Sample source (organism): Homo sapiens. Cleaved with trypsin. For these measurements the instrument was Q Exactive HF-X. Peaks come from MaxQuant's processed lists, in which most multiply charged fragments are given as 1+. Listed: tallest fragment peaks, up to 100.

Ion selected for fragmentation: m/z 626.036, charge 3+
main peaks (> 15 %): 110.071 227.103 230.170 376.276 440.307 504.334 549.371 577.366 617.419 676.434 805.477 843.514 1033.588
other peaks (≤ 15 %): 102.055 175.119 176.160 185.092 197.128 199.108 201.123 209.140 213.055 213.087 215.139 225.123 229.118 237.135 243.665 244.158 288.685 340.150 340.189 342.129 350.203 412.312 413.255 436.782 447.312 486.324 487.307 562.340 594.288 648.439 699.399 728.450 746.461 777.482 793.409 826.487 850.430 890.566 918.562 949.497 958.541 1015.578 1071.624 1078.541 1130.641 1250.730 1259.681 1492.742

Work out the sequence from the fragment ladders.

Charge 3+ and m/z 626.036 put the neutral mass of the precursor at 1875.086 Da.

y series read C-terminus first; origin at water plus a proton (19.018):
y1 376.276: +357.258 = K(+229.16)
y2 504.334: +128.058 = Q
y3 617.419: +113.085 = L/I
y4 746.461: +129.042 = E
y5 843.514: +97.053 = P
y6 958.541: +115.027 = D
y7 1071.624: +113.083 = L/I
What is left from the last y ion to MH+: 804.47 = a gap, left open

In the b series, reading runs from the N-terminus and begins at a proton (1.007):
b2 440.307: +439.300 = possibly L/I + P, after taking off the terminal +229.16 (order not shown)
b3 577.366: +137.059 = H
b4 676.434: +99.068 = V
b5 805.477: +129.043 = E
b6 918.562: +113.085 = L/I
b7 1033.588: +115.026 = D
b8 1130.641: +97.053 = P
b9 1259.681: +129.040 = E
Final b -> MH+ less water: 598.40 = a gap, left open

So far the sequence reads {439.300}HVELDPELQK[+229.1629], with masses in place of the unread parts. L is written for L/I.

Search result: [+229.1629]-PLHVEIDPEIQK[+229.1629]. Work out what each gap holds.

- [+229.1629]-PL: calculated 439.300, observed 439.300
Whole peptide: calculated 1875.087 Da, measured 1875.086.

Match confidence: near certain
Interpreted peaks:
376.276 y1 +K[+229.1629]
504.334 y2 +Q
617.419 y3 +I
746.461 y4 +E
843.514 y5 +P
958.541 y6 +D
1071.624 y7 +I
440.307 b2 +[+229.1629]-PL
577.366 b3 +H
676.434 b4 +V
805.477 b5 +E
918.562 b6 +I
1033.588 b7 +D
1130.641 b8 +P
1259.681 b9 +E
486.324 y2-H2O
487.307 y2-NH3
244.158 y2-NH3^2
728.450 y4-H2O
826.487 y5-NH3
413.255 y5-H2O^2
1015.578 b7-H2O
412.312 a2
549.371 a3
648.439 a4
777.482 a5
890.566 a6
185.092 int(DP-CO)
199.108 int(PE-CO)
201.123 int(VE-CO)
209.140 int(HV-CO)
213.087 int(DP)
227.103 int(PE)
229.118 int(VE)
237.135 int(HV)
340.189 int(PEI)
342.129 int(DPE)
102.055 imm E
110.071 imm H
230.170 tag ion